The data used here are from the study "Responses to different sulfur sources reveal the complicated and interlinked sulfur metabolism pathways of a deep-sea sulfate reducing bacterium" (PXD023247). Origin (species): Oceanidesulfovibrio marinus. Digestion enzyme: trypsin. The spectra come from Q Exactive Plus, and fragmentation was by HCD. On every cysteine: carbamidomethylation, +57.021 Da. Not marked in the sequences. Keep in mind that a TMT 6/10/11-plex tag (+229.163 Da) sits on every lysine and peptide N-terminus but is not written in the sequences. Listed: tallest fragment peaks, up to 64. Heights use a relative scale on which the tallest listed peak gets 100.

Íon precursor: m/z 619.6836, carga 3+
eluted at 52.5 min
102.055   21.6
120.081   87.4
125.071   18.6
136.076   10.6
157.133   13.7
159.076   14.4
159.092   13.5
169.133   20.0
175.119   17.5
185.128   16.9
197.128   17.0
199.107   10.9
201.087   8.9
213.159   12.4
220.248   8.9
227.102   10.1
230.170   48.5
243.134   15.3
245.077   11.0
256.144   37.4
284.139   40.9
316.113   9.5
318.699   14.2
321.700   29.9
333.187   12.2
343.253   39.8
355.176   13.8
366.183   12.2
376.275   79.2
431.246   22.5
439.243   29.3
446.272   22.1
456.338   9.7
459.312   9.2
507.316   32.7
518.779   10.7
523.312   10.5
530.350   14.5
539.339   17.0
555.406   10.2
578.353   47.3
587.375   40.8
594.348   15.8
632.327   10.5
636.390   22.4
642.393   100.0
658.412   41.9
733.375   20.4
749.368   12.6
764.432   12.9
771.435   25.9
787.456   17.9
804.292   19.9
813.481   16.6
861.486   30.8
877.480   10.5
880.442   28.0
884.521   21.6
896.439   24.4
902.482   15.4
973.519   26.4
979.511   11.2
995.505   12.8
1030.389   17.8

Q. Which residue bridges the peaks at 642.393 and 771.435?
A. The distance between the peaks is 129.042, which fits the residue mass of glutamate (E), 129.043.

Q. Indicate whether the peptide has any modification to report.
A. Yep: deamidation on N6.

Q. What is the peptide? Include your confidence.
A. LPFAEN(+0.98)ALEPVISAR
Posterior probability: 99%

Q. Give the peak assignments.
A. {"y6": 642.393, "imm(F)": 120.081, "tag ion": 230.170, "b4": 658.412, "b3": 587.375, "b1": 343.253, "y6^2": 321.700, "b7": 973.519, "y7": 771.435, "y4": 446.272, "imm(E)": 102.055, "y8": 884.521, "b5": 787.456, "y1": 175.119, "b6": 902.482, "y3": 333.187, "internal-AEN(+0.98)": 316.113}

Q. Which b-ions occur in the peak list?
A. b1, b3, b4, b5, b6 and b7.

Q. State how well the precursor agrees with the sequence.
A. By calculation the m/z is 619.6822, which means an error of +2.3 ppm.